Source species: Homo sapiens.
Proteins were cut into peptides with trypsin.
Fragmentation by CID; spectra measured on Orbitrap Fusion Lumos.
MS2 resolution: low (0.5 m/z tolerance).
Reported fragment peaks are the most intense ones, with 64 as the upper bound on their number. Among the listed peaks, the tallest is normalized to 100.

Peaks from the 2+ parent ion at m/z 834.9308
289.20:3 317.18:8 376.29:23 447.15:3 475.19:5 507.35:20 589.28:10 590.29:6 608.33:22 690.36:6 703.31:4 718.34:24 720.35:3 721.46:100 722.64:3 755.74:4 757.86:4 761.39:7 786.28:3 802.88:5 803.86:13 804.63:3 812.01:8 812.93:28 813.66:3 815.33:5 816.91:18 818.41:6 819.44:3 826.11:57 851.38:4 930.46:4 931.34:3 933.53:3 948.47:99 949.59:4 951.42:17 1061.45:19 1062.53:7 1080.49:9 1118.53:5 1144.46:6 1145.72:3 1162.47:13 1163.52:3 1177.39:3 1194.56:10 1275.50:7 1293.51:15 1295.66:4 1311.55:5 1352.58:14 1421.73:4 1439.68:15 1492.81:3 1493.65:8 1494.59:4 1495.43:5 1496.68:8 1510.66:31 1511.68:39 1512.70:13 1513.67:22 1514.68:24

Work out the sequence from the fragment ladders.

The precursor at m/z 834.9308 with charge 2+ has a neutral mass of 1667.847 Da.

y series | from C-terminus | start H2O + H+ (19.018):
y1 376.29: +357.27 = K(+229.16)
y2 507.35: +131.06 = M
y3 608.33: +100.98 = T
y4 721.46: +113.13 = L/I
y6 951.42: +229.96 = possibly D + D, or E + T, or M + V (order not shown)
y7 1080.49: +129.07 = E
y8 1194.56: +114.07 = N
y9 1295.66: +101.10 = T
y10 1352.58: +56.92 = G
The whole peptide (MH+) lies 316.27 above the last y ion, matching S with the terminal +229.16

Reading from the N-terminal end, the b series starts at a proton (1.007):
b1 317.18: +316.17 = S with the terminal +229.16
b3 475.19: +158.01 = possibly A + S, or G + T (order not shown)
b4 589.28: +114.09 = N
b5 718.34: +129.06 = E
b7 948.47: +230.13 = possibly D + D, or E + T, or M + V (order not shown)
b8 1061.45: +112.98 = L/I
b9 1162.47: +101.02 = T
b10 1293.51: +131.04 = M
Last b ion to MH+ minus water: 357.33 = K(+229.16)

Sequence with mass gaps: [+229.1629]-SGTNE[gap 230.13]LTMK[+229.1629]. Each L may be isoleucine.

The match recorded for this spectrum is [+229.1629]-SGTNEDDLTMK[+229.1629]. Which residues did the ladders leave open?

DD weighs 230.054, for the gap of 230.13.
Peptide mass: 1667.844 Da (calculated).

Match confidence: 0.99
Peak identities: a1 at 289.20, b1 at 317.18, y1 at 376.29, a3 at 447.15, b3 at 475.19, y2 at 507.35, b4 at 589.28, y3 at 608.33, a5 at 690.36, y4-H2O at 703.31, b5 at 718.34, y4 at 721.46, y4 iso1 at 722.64, b6-H2O at 815.33, y5-H2O at 818.41, p-H2O++ at 826.11, b7-H2O at 930.46, y6-H2O at 933.53, b7 at 948.47, b7 iso1 at 949.59, y6 at 951.42, b8 at 1061.45, y7 at 1080.49, b9-H2O at 1144.46, b9 at 1162.47, b9 iso1 at 1163.52, y8 at 1194.56, b10-H2O at 1275.50, b10 at 1293.51, y9 at 1295.66, y10 at 1352.58